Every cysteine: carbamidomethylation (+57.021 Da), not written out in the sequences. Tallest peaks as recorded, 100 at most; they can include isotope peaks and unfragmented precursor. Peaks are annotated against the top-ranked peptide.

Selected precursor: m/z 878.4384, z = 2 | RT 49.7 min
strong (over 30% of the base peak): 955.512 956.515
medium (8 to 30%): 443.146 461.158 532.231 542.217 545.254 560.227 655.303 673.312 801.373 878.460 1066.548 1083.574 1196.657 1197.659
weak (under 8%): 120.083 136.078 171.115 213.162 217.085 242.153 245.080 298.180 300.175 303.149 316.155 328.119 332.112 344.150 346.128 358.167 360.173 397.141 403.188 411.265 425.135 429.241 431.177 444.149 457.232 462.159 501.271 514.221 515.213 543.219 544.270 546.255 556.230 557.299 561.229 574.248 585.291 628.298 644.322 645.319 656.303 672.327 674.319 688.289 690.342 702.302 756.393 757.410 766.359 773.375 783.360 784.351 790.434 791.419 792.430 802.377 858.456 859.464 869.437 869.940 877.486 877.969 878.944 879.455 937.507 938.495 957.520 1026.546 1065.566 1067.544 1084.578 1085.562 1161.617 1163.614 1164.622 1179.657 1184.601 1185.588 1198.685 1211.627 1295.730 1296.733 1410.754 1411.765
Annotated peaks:
- y9, 955.51
- y9 iso1, 956.52
- b5, 560.23
- y11, 1196.66
- b6, 673.31
- b7, 801.37
- y10-NH3, 1066.55
- y10, 1083.57
- y11 iso1, 1197.66
- b5-H2O, 542.22
- b4, 461.16
- b4-H2O, 443.15
- y5, 545.25
- b6-H2O, 655.30
- a5, 532.23
- y10 iso1, 1084.58
- y6, 644.32
- b7 iso1, 802.38
- y10-NH3 iso1, 1067.54
- y9 iso2, 957.52
- b6 iso1, 674.32
- a6, 645.32
- b7-H2O, 783.36
- b5 iso1, 561.23
- y7, 757.41
- b7-NH3, 784.35
- y10-H2O, 1065.57
- internal-TDV, 316.16
- y9-H2O, 937.51
- b3-H2O, 328.12
- y8, 858.46
- y12, 1295.73
- b6-H2O iso1, 656.30
- b5-H2O iso1, 543.22
- internal-TDVL, 429.24
- a7, 773.38
- y3, 360.17
- internal-PTLV, 411.27
- internal-DTD, 332.11
- b2, 245.08
- b3, 346.13
- b4 iso1, 462.16
- b4-H2O iso1, 444.15
- y2, 303.15
- p-H2O++ iso1, 869.94
- y5 iso1, 546.26
- y12 iso1, 1296.73
- internal-VL, 213.16
- p-H2O++, 869.44
- a2, 217.09
- internal-LQ, 242.15
- y8 iso1, 859.46
- b11, 1211.63
- y13 iso1, 1411.77
- y13, 1410.75
- imm F, 120.08
Top candidate: EDTDVLQPTLVNAGHF
Est. probability: 0.99
PTMs: none; Mass error: +8.4 ppm; Cleavages seen: 12 of 15; From protein: Tectonic-1 (TCTN1, Q2MV58)

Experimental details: Sample from Homo sapiens. Peptide fragmentation: HCD.